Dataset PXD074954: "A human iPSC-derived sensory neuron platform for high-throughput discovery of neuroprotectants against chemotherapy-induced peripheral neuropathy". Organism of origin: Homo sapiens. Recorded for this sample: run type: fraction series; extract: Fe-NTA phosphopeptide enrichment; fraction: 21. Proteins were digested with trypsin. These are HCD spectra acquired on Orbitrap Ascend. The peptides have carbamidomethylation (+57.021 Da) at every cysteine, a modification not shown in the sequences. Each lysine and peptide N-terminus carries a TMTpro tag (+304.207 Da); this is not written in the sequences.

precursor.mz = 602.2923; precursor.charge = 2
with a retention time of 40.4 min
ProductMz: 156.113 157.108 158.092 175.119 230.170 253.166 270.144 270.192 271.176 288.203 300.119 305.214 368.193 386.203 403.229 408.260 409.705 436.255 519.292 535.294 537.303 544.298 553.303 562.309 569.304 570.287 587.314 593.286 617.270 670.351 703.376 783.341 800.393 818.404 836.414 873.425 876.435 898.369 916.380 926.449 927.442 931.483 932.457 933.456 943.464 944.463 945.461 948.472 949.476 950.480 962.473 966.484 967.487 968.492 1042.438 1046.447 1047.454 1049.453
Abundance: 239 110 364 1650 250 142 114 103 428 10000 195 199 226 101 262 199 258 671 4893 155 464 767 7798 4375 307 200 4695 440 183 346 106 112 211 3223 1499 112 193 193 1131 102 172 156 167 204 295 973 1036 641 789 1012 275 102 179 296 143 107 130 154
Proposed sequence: MT(ph)PSDLR
Confidence: firm
Calculated monoisotopic mass: 1202.5691 Da
Matched intensity: 71%
Cleavages seen: 5 of 6
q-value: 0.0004
Residues the ladder does not order: P3-S4
Peak labels: 288.203 -> y2 | 553.303 -> parent-H3PO4++ | 519.292 -> b2-H3PO4 | 587.314 -> y5 | 818.404 -> b5-H3PO4 | 175.119 -> y1 | 916.380 -> b5 | 436.255 -> b1 | 593.286 -> parent-H2O++ | 271.176 -> y2-NH3 | 158.092 -> y1-NH3 | 670.351 -> y6-H3PO4 | 569.304 -> y5-H2O | 403.229 -> y3 | 570.287 -> y5-NH3 | 408.260 -> a1 | 305.214 -> tag ion | 300.119 -> int(PSD) | 898.369 -> b5-H2O | 617.270 -> b2 | 931.483 -> b6-H3PO4 | 783.341 -> b4-H2O | 157.108 -> y1-H2O | 703.376 -> b4-H3PO4 | 270.192 -> y2-H2O | 386.203 -> y3-NH3